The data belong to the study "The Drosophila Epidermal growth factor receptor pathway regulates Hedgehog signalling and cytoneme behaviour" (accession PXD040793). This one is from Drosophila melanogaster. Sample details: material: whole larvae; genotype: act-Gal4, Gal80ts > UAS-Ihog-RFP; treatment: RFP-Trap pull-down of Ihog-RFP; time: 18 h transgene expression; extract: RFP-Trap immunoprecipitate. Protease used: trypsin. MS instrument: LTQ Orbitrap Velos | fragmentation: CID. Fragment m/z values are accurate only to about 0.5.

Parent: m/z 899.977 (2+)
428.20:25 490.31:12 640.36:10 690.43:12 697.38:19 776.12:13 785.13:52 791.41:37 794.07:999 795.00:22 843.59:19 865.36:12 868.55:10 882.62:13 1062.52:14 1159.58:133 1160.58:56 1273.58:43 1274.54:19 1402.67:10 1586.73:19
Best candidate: IVPSENPGDVTTVETIK (prob. 0.99)
Elemental formula: C78H131N19O29 | Calculated mass: 1797.9360 Da | Explained intensity: 89% | Residues whose order the peaks leave open: I1-V2, P3-E5, P7-V10, T12-V13, E14-K17
What each peak is:
- 490.31: y4
- 640.36: b6
- 690.43: y6
- 785.13: y15-H2O++
- 791.41: y7
- 794.07: y15++
- 1159.58: y11
- 1160.58: y11 isotope
- 1273.58: y12
- 1274.54: y12 isotope